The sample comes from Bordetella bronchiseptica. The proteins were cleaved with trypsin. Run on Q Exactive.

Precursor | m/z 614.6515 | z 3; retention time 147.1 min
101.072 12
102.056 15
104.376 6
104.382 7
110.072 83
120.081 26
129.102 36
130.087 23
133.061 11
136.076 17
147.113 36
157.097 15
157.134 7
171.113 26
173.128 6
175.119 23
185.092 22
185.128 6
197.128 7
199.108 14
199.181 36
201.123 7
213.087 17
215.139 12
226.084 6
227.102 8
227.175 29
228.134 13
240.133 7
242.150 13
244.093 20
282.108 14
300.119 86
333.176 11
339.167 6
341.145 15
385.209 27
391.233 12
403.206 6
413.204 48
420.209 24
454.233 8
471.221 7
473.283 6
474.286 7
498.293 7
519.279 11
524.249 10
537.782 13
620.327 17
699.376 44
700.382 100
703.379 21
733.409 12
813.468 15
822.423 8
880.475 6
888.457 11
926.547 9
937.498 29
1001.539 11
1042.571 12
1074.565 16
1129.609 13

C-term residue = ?
Lysine [K].

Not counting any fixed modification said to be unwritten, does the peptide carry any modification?
No, none to report.

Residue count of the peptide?
Residue count: 17.

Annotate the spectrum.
[(147.11, "y1 +K"), (333.18, "y3 +GE"), (420.21, "y4 +S"), (519.28, "y5 +V"), (620.33, "y6 +T"), (733.41, "y7 +I"), (880.48, "y8 +F"), (937.50, "y9 +G"), (1074.57, "y10 +H"), (537.78, "y10(2+)"), (822.42, "y15(2+)"), (199.11, "b2 +TP"), (129.10, "y1-H2O"), (130.09, "y1-NH3"), (171.11, "a2"), (341.15, "int(PDQ)"), (454.23, "int(PDQL)"), (471.22, "int(DQLN)"), (101.07, "imm(Q)"), (102.06, "imm(E)"), (110.07, "imm(H)"), (120.08, "imm(F)")]

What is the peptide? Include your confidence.
TPDQLNVHGFITVSGEK
Match confidence: 99%